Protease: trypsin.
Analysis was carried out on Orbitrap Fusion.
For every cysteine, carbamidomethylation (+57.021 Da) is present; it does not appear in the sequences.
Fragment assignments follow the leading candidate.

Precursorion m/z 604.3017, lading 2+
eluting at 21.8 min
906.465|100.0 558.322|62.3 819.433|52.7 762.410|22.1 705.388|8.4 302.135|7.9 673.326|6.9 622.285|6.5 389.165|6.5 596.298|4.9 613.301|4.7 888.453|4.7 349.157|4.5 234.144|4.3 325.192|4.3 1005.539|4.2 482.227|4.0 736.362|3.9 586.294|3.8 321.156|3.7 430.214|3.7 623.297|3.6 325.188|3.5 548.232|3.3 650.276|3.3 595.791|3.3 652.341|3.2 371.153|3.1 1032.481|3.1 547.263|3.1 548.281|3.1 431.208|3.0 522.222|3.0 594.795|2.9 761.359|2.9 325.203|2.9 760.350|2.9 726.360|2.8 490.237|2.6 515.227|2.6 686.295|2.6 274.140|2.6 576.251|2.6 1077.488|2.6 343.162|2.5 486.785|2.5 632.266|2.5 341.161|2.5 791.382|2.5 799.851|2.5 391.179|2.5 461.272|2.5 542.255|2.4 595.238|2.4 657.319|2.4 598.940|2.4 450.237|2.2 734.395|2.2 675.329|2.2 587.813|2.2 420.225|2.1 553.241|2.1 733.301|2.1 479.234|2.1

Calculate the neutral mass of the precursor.
1206.589 Da; that is (m/z − 1.00728) times 2.

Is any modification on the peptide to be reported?
No modification to report.

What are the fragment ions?
y_2 = 234.14 | a_3 = 274.14 | b_3 = 302.14 | PQV internal = 325.19 | b_4-H2O = 371.15 | b_4 = 389.17 | y_4 = 461.27 | y_5 = 558.32 | prec-NH3 2+ = 595.79 | a_7 = 622.29 | b_7-H2O = 632.27 | b_7 = 650.28 | y_6 = 705.39 | y_7 = 762.41 | y_8 = 819.43 | y_9-H2O = 888.45 | y_9 = 906.47 | y_10 = 1005.54

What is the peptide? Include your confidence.
SDVSGGFPQVSK
Confidence: almost certain, 99%

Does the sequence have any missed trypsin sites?
No.

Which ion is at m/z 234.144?
That peak, m/z 234.144, is y_2: the last 2 residues (SK), charge 1+.

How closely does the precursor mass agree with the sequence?
Theoretical m/z 604.3013; mass error +0.6 ppm.

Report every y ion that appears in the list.
y2, y4, y5, y6, y7, y8, y9 and y10.